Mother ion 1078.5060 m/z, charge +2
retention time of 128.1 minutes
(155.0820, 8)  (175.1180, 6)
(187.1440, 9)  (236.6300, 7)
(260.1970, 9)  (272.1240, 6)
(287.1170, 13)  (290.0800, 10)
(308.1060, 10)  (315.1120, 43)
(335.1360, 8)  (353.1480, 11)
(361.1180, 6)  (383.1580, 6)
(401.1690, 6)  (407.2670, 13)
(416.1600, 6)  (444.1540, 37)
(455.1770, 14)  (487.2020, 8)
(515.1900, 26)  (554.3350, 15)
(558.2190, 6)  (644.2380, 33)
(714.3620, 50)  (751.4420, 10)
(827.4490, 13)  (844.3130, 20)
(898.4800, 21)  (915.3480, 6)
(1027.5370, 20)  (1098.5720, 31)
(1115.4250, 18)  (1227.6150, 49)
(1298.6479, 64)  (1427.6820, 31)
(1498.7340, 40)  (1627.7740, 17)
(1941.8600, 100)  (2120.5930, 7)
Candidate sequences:
#1 LTPGC[Carbamidomethyl]EAEAEAEAIC[Carbamidomethyl]FFIK | high
Formula: C95H146N22O31S2
Monoisotopic mass: 2154.9966 Da
Mass error: +0.4 ppm
From protein: Fatty acid synthase (Fasn, P12785)
Position in protein: 2349-2367
Species: Rattus norvegicus
Observed mass: 2154.997 Da
Explained peaks:
- internal PG, 155.0820
- a2, 187.1440
- y2, 260.1970
- internal AEA, 272.1240
- internal C[Carbamidomethyl]E, 290.0800
- internal C[Carbamidomethyl]F, 308.1060
- internal PGC[Carbamidomethyl], 315.1120
- internal C[Carbamidomethyl]EA, 361.1180
- internal EAEA, 401.1690
- y3, 407.2670
- internal TPGC[Carbamidomethyl], 416.1600
- internal PGC[Carbamidomethyl]E, 444.1540
- internal C[Carbamidomethyl]FF, 455.1770
- internal PGC[Carbamidomethyl]EA, 515.1900
- y4, 554.3350
- internal PGC[Carbamidomethyl]EAE, 644.2380
- y5, 714.3620
- y6, 827.4490
- y7, 898.4800
- y8, 1027.5370
- y9, 1098.5720
- y10, 1227.6150
- y11, 1298.6479
- y12, 1427.6820
- y13, 1498.7340
- y14, 1627.7740
- y17, 1941.8600

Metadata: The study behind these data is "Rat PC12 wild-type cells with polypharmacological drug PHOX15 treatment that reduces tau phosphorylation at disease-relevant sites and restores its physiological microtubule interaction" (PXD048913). The analysed material came from Rattus norvegicus. The digesting enzyme was trypsin. The instrument was Q Exactive.